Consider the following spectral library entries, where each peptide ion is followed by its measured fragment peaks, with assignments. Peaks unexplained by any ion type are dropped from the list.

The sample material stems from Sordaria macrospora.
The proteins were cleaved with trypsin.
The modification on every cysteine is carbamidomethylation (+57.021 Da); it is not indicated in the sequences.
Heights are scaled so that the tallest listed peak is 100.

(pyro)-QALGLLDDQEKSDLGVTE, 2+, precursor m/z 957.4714
148.0603 | 21 [y(1)+]
201.1232 | 8 [int VT]
231.0972 | 14 [y(2)-H2O+]
249.1076 | 100 [y(2)+]
258.1451 | 8 [int EK]
296.1601 | 22 [b(3)+]
353.1814 | 76 [b(4)+]
387.1867 | 8 [y(4)-H2O+]
438.2703 | 31 [a(5)+]
466.2657 | 55 [b(5)+]
488.1605 | 4 [int DDQE]
579.3496 | 16 [b(6)+]
848.4396 | 6 [y(8)+]
1066.5052 | 10 [b(10)+]
1220.5582 | 5 [y(11)+]
1335.6001 | 6 [y(12)+]
1396.6559 | 19 [b(13)+]
1397.6589 | 25 [b(13)+ isotope]
Confidence in the match: confident

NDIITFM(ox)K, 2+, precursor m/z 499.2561
84.0810 | 7 [immonium K-NH3]
86.0966 | 97 [immonium L/I]
87.0558 | 25 [a(1)+]
88.0394 | 28 [immonium D]
120.0809 | 26 [immonium F]
129.1023 | 13 [y(1)-H2O+]
147.1125 | 10 [y(1)+]
202.0820 | 39 [a(2)+]
212.0664 | 8 [b(2)-H2O+]
213.0506 | 9 [b(2)-NH3+]
230.0763 | 100 [b(2)+]
230.1489 | 14 [y(2)-CH4SO+]
294.1474 | 35 [y(2)+]
315.1675 | 7 [a(3)+]
326.1335 | 10 [b(3)-NH3+]
343.1602 | 50 [b(3)+]
377.2180 | 15 [y(3)-CH4SO+]
396.1606 | 9 [int TFM(ox)]
441.2156 | 28 [y(3)+]
478.2655 | 40 [y(4)-CH4SO+]
542.2633 | 62 [y(4)+]
591.3489 | 47 [y(5)-CH4SO+]
655.3479 | 57 [y(5)+]
704.4333 | 23 [y(6)-CH4SO+]
768.4349 | 16 [y(6)+]
Confidence in the match: confident